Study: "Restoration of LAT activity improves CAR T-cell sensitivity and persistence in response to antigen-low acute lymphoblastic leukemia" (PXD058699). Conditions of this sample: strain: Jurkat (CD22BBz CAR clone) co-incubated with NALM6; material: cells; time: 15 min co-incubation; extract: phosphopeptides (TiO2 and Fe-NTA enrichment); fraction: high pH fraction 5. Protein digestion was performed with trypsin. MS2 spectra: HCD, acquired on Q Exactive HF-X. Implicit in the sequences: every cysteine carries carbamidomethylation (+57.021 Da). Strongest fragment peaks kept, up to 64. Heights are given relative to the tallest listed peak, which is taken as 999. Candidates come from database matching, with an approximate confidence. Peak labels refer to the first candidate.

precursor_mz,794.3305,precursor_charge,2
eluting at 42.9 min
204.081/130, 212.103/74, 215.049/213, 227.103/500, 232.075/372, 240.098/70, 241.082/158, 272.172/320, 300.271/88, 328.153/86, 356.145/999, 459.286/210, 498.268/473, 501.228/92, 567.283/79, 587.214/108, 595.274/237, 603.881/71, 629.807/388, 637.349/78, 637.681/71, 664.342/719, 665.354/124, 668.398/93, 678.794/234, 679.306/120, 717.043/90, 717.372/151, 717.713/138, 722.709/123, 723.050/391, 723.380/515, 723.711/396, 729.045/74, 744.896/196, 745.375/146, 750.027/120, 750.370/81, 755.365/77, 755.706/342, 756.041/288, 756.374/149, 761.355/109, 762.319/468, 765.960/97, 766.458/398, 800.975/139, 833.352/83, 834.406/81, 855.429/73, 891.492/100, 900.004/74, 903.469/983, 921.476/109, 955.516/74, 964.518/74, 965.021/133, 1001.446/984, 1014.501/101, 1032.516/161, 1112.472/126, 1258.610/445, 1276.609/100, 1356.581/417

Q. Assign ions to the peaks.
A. internal PEE 356.145, y9 1001.446, y9-H3PO4 903.469, y6-H3PO4 664.342, internal PE 227.103, y4 498.268, y6 762.319, y12-H3PO4 1258.610, y12 1356.581, y12-H3PO4(2+) 629.807, b2 232.075, y2 272.172, internal PEEPAA 595.274, y12(2+) 678.794, y10-H3PO4 1032.516, a2 204.081, y10-H2O 1112.472, b5 587.214, y9(2+) 501.228, y7 833.352, y5-H3PO4 567.283

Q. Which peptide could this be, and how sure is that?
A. ACPEEPAAPS[Phospho]PEPR
Estimated confidence: 99%